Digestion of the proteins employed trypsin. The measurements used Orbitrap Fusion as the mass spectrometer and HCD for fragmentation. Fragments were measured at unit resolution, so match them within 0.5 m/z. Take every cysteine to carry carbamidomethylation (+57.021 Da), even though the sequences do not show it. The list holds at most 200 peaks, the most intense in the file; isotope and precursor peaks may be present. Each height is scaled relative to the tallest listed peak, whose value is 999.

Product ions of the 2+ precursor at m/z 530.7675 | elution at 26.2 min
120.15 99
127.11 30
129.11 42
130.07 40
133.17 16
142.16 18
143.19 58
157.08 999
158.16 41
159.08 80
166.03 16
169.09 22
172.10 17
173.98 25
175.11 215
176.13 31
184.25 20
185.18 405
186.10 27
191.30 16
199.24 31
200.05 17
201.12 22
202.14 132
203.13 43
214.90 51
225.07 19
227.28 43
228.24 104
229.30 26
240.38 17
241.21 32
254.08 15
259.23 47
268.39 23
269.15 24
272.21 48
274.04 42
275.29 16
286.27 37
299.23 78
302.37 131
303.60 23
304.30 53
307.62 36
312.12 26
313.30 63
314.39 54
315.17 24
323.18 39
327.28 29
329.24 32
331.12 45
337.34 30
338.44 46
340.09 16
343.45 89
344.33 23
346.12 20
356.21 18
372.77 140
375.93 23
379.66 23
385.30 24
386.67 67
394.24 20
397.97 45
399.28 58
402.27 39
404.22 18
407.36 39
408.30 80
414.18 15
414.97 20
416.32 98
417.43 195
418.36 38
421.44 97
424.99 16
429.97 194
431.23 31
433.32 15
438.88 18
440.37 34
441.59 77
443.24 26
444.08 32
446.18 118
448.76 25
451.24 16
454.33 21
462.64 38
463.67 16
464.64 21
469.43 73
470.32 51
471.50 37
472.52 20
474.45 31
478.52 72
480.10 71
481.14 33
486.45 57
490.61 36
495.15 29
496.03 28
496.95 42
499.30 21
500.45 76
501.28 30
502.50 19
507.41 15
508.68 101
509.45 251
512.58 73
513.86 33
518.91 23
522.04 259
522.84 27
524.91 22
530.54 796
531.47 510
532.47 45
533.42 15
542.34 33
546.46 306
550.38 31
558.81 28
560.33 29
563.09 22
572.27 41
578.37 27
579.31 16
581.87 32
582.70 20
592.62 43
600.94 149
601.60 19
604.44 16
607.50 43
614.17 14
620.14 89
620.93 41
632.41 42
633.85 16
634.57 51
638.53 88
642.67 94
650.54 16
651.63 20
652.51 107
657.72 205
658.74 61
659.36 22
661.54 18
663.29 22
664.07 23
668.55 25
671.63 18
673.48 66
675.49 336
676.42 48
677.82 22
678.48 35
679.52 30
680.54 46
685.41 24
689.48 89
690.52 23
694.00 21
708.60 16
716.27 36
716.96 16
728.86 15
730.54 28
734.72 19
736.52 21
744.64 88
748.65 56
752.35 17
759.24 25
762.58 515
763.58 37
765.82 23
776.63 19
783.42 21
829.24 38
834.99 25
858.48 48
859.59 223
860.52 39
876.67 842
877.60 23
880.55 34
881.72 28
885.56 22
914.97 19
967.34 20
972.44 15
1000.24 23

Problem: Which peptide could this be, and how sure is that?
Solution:
  ALNSEEIER, 99%

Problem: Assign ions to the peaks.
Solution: 175.11: y1, 304.30: y2, 417.43: y3, 546.46: y4, 675.49: y5, 762.58: y6, 876.67: y7, 185.18: b2, 299.23: b3, 859.59: y7-NH3, 429.97: y7-H2O 2+, 157.08: a2 or y1-H2O, 522.04: parent-H2O 2+, 418.36: y3 M+1, 676.42: y5 M+1, 763.58: y6 M+1, 860.52: y7-NH3 M+1, 877.60: y7 M+1

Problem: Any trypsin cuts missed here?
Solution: Missed sites: 0.